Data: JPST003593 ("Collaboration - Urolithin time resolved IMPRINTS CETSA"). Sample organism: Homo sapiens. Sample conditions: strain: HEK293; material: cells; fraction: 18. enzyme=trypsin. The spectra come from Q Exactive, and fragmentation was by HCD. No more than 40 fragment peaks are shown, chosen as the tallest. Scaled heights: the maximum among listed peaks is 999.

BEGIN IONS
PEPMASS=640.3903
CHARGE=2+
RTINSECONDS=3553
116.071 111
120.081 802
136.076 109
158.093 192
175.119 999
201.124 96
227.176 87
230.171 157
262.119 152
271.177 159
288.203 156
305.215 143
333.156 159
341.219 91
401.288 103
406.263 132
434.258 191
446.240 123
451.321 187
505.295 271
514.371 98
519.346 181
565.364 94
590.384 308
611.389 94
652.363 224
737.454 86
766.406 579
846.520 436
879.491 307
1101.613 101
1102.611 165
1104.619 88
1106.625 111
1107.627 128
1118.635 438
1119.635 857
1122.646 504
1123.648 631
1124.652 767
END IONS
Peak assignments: 175.12 -> y1 | 288.20 -> y2 | 401.29 -> y3 | 514.37 -> y4 | 846.52 -> y7 | 434.26 -> b1 | 505.30 -> b2 | 652.36 -> b3 | 766.41 -> b4 | 879.49 -> b5 | 158.09 -> y1-NH3 | 271.18 -> y2-NH3 | 611.39 -> y5-NH3 | 406.26 -> a1 | 227.18 -> int. LL | 262.12 -> int. FN | 333.16 -> int. AFN | 341.22 -> int. NLL | 446.24 -> int. AFNL | 120.08 -> immonium F | 305.22 -> whole tag
First choice: (tmtpro)-EAFNLLLR
Chance of being right: 0.99
Mods: a TMTpro tag on the N-terminus
Formula: C53[13C]7H99N13[15N]2O15
Mass error: +3.1 ppm
Share of listed intensity explained: 52%
Backbone bonds with an ion: 7 of 7
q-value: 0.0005
From protein: Dehydrogenase/reductase SDR family member 13 (DHRS13, Q6UX07)
Residues: 133-140
Protein's organism: Homo sapiens
Observed mass: 1278.766 Da
Order not shown by the fragments: none